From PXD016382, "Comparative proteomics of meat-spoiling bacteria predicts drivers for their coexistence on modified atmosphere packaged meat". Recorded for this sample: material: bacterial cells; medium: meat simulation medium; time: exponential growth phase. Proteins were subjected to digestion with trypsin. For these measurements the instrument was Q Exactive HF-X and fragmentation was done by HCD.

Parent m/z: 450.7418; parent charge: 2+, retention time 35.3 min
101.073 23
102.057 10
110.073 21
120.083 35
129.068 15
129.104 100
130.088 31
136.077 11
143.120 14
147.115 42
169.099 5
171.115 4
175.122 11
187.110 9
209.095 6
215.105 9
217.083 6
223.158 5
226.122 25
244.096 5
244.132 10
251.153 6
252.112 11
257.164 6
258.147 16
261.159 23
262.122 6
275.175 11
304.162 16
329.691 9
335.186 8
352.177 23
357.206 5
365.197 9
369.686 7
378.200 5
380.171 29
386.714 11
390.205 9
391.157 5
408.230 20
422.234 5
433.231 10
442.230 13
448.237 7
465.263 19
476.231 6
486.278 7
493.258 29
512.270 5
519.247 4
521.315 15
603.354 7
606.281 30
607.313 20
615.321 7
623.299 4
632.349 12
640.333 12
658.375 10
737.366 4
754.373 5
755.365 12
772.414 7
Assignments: y1 147.115, y2 261.159, y3 408.230, y4 521.315, y5 658.375, y5 2+ 329.691, b3 380.171, b4 493.258, b5 640.333, b6 754.373, y1-H2O 129.104, y1-NH3 130.088, y2-NH3 244.132, b4-NH3 476.231, b5-NH3 623.299, a3 352.177, a4 465.263, precursor-NH3 2+ 442.230, int(HLFN) 512.270, immonium Q 101.073, immonium H 110.073, immonium F 120.083
ID: NQHLFNK (confident, 98%)
Explained intensity: 55%
Bonds covered: 5 of 6
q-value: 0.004
Precursor neutral mass: 899.469 Da
Peptide ends: one end was not made by the enzyme
Order taken from the database: N1-Q2